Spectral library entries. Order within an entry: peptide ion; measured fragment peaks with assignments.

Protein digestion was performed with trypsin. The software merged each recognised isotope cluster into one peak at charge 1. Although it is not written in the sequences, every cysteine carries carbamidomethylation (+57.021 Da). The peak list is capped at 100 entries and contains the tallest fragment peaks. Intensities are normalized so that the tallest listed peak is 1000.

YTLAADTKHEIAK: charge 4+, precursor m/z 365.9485
101.0712/76|110.0714/403 <immonium H>|112.0762/59|112.0872/61|115.0867/127|116.0706/52|
119.0491/117|120.0808/181|129.0659/48|129.1020/478 <y1-H2O>|130.0861/192 <y1-NH3>|136.0755/1000 <immonium Y>|
141.1023/72|142.0607/117|143.0813/105|143.1178/75|144.0803/90|147.1126/319 <y1>|
155.1177/60|157.1339/80|158.0923/62|159.0925/57|159.1124/259|169.1338/55|
171.1124/111|173.1283/312|175.1188/420|183.1129/74|184.0755/65|185.1651/75|
187.1078/108|187.1439/368|187.9460/74|192.1017/123|197.1284/83|200.1391/226 <y2-H2O>|
201.1231/209 <y2-NH3>|205.9560/143|206.0303/54|210.0259/62|212.0410/118|215.1392/111|
217.0520/449|217.1190/64|218.1501/111 <y2>|220.9264/55|221.0474/213|231.1170/80|
234.1449/56|235.0625/431|237.1232/71 <a2>|245.6414/55|247.9498/60|263.9402/89|
265.9594/398|277.9597/105|279.9321/112|287.8148/78|288.2023/166|318.7905/182|
320.7935/240|322.1865/122|324.8021/149|337.9736/580|338.8023/169|342.8087/357|
387.2721/242|402.2428/100|403.2329/99|404.2313/213|421.2561/141|430.2657/92|
435.2704/135|447.2682/60|447.7408/48|483.2197/49|500.3541/118|501.2443/129|
501.3038/110|502.3164/359|504.2878/99|518.2890/53|531.3058/212|534.3408/94|
543.3590/108|544.3501/57|588.3043/259|597.3354/125 <y5>|617.3661/112|625.3840/204|
635.3839/50|647.8527/230|711.4523/262|713.2960/271|729.3179/402|826.4772/112 <y7>|
941.5018/89 <y8>|1012.5389/121 <y9>|1083.5808/260 <y10>|1460.8480/424
Match probability: 0.99

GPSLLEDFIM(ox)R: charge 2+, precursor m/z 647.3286
102.0553/165 <immonium E>|104.0531/166 <immonium M>|110.0717/243|120.0809/293 <immonium F>|124.0869/73|126.1280/130|
127.0866/452 <a2>|127.1233/70|128.1269/106|129.1018/234|129.1307/169|130.0652/132|
130.1419/139|131.1447/172|132.1414/144|136.0753/241|143.1182/82|147.1127/174|
155.0815/377 <b2>|159.0916/289|167.0814/114|169.0976/84|173.1285/220|175.1190/331 <y1>|
178.0530/114|183.1124/120|185.0920/94|186.1488/152|197.0917/158|197.1295/72|
199.1784/104|201.1223/228|210.0246/160|210.1860/109|224.1032/428 <b3-H2O>|227.1756/81|
228.1351/111|230.0776/129|242.1135/638 <b3>|245.0760/199|269.1606/195|288.2031/70|
296.1978/73|302.7569/91|309.1921/237|310.1765/90|327.2018/406 <a4>|337.1851/373 <b4-H2O>|
343.1602/148|344.1200/77|355.1981/144 <b4>|359.2388/71|372.1213/152|411.2231/107|
420.1472/82|422.2761/81|435.2341/81 <y3>|440.2762/194|450.2680/109 <b5-H2O>|451.3197/406|
468.2776/109 <b5>|479.7700/71|480.2608/71|518.3066/277 <y4-CH4SO>|537.3143/873|564.8210/141|
580.3592/179|582.3062/228 <y4>|586.3200/70|603.3092/69|633.3329/214 <y5-CH4SO>|679.3508/158|
684.3870/75|697.3314/403 <y5>|731.3817/120|734.8693/83|735.3573/70|743.8741/181|
762.3771/877 <y6-CH4SO>|800.4122/100|802.4380/188|807.4480/88|826.3745/924 <y6>|857.9261/135|
875.4617/1000 <y7-CH4SO>|930.4871/173|937.4670/109|939.4624/822 <y7>|988.5339/314|1015.5464/268|
1040.5406/156|1041.5144/92|1052.5297/176 <y8>|1058.5420/156|1075.5734/323 <y9-CH4SO>|1139.5591/307 <y9>|
1171.6260/95|1242.7037/384|1324.7488/143|1456.8055/276
Match probability: 0.99

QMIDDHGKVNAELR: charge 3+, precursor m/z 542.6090
101.0712/16 <a1>|110.0715/33 <immonium H>|120.0809/12|127.0867/12|129.1023/51|130.0863/16|
131.0814/21|136.0755/97|142.0862/14|147.1126/27|159.0770/16|167.0812/35|
169.0974/22|171.0915/19|175.1190/44 <y1>|178.0530/11|184.1085/15|187.1076/268|
210.0244/13|212.0417/10|214.1006/12|215.1029/55|217.0814/16|218.9309/23|
220.9263/21|224.0409/12|230.0784/15|236.0404/18|242.0941/11 <b2-H2O>|260.1965/15|
265.9602/27|287.9687/19|288.2028/48 <y2>|301.1127/11|308.0741/13|312.9723/11|
315.2015/21|330.9840/39|331.9719/15|333.9862/12|362.9384/12|364.9498/31|
391.9736/10|407.2320/33|407.9702/16|470.2007/15|488.2830/20 <y4>|506.2981/17|
557.2676/13|577.3356/10|585.2285/27 <b5-H2O>|602.3258/59 <y5>|618.3157/10 <y11-H2O^2>|641.3319/33|
657.3682/16|668.0947/13|691.3741/24|701.2415/11|701.3896/56 <y6>|719.2532/29|
755.3679/37|787.4796/28|800.4474/15|806.4048/85|829.4763/21|853.3762/20|
870.4011/119|882.3171/10|886.5046/16|886.5115/42 <y8>|907.4086/22 <b8-H2O>|980.4349/12|
1003.5529/1000|1023.5718/70 <y9>|1083.6388/31|1139.5857/65|1236.6060/13 <y11-NH3>|1253.6211/64 <y11>|
1348.6895/21 <y12-H2O>|1366.7075/69 <y12>|1497.7504/15 <y13>|1590.7733/19|1607.7902/120
Match probability: 0.99